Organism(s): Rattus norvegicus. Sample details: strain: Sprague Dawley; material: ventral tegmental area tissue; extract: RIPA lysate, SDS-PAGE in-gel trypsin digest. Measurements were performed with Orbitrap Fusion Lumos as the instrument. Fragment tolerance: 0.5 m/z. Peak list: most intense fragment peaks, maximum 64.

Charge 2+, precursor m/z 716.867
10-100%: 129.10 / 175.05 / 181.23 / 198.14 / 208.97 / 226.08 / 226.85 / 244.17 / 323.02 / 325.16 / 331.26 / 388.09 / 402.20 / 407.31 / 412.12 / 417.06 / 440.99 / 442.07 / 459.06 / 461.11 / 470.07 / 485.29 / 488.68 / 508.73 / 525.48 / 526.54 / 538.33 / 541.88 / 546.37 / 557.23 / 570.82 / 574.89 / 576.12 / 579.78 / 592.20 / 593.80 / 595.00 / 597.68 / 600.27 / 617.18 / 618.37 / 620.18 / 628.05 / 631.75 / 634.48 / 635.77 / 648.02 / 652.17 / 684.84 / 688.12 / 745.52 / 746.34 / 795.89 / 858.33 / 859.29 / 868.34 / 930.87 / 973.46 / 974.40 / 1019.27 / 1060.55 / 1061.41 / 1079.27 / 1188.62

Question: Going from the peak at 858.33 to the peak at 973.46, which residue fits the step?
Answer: The gap amounts to 115.13; the matching residue is aspartate (D) at residue mass 115.03.

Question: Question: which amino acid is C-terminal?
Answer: Arginine (R).

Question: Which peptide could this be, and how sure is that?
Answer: [+42.0106]-SDKSDLKAELER (prob. 99%)

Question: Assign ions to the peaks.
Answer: 175.05 y1, 858.33 y7, 617.18 y5, 1060.55 y9, 745.52 y6, 1061.41 y9 M+1, 595.00 y10^2, 557.23 b5-H2O, 442.07 b4-H2O, 417.06 y3, 600.27 y5-NH3, 546.37 y4, 859.29 y7 M+1, 688.12 b6, 1188.62 y10, 973.46 y8, 746.34 y6 M+1

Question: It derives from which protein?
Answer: Cytoplasmic dynein 1 intermediate chain 1 (Dync1i1, Q63100), residues 2 to 13.

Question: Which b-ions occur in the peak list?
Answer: b6.

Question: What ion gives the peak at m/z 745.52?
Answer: The identity of the m/z 745.52 peak is y6: the last 6 residues (KAELER), charge 1+.

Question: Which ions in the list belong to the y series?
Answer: y1, y3, y4, y5, y6, y7, y8, y9 and y10.